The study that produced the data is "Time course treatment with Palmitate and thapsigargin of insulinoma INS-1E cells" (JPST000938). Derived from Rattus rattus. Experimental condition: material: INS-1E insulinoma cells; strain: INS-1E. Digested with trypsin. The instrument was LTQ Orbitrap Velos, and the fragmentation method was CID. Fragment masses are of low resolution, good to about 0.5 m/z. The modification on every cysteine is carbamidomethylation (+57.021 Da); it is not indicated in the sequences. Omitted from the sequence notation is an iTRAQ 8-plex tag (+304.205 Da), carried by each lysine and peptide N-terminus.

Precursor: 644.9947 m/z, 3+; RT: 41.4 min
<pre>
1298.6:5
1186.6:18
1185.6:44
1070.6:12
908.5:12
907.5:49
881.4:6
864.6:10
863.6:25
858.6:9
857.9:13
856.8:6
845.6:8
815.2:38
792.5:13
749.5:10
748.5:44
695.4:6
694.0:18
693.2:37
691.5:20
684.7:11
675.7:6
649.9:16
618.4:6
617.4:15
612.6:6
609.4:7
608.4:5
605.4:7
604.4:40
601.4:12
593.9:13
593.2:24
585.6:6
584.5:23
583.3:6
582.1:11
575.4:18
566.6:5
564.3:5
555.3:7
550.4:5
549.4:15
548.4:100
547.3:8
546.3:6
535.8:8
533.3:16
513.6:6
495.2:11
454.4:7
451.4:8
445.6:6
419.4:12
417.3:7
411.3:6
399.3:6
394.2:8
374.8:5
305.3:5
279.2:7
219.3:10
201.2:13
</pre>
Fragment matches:
y1+ 451.4
y2+ 548.4
y4+ 748.5
y4++ 374.8
y5+ 863.6
b1+ 419.4
b2+ 533.3
b3+ 604.4
b4+ 691.5
b5+ 792.5
b6+ 907.5
b6++ 454.4
b7+ 1070.6
b7++ 535.8
b8+ 1185.6
b8++ 593.2
b9+ 1298.6
b9++ 649.9
b10++ 693.2
y3-H2O+ 617.4
y5-H2O+ 845.6
b8-H2O++ 584.5
b10-H2O++ 684.7
y2+ M+1 549.4
b3+ M+1 605.4
y4+ M+1 749.5
y5+ M+1 864.6
b6+ M+1 908.5
b8+ M+1 1186.6
Assignment: NNASTDYDLSD[-18.0106]K
Estimated confidence: 85%
Also possible: NNASTDYDLS[-18.0106]DK, probability 5%
Positional isomers that this scan does not fully resolve.
Molecular formula: C68[13C]14H129N21[15N]2O30
Monoisotopic mass: 1931.9686 Da
Matched intensity: 66%
Bond coverage: 11 of 11
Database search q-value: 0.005
Protein: Large ribosomal subunit protein uL3 (Rpl3, P21531)
Residues: 301-312
Order not shown by the fragments: none